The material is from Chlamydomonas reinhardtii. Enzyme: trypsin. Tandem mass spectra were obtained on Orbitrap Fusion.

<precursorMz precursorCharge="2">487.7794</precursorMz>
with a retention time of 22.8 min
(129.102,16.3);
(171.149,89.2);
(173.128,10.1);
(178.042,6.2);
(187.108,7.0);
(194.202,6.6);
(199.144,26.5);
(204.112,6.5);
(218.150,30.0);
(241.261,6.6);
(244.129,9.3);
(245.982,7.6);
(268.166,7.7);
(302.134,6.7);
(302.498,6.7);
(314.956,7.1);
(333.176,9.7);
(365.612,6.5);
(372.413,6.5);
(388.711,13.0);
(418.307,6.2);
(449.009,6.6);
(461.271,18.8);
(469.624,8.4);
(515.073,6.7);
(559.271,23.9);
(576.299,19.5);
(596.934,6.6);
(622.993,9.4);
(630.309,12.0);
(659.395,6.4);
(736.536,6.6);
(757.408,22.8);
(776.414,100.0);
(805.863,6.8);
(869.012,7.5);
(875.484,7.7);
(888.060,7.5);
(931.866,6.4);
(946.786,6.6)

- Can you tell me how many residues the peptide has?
  A total of 9 residues.

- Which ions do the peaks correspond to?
  218.15 is y2 | 333.18 is y3 | 461.27 is y4 | 576.30 is y5 | 776.41 is y7 | 388.71 is y7^2 | 875.48 is y8 | 199.14 is b2 | 757.41 is b7 | 129.10 is y1-H2O | 559.27 is y5-NH3 | 268.17 is b3-H2O | 171.15 is a2 | 187.11 is internal-VS | 244.13 is internal-DK

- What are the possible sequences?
  VVSIDKDAK (99%)

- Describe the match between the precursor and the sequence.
  The expected m/z is 487.7795, making the error -0.2 ppm.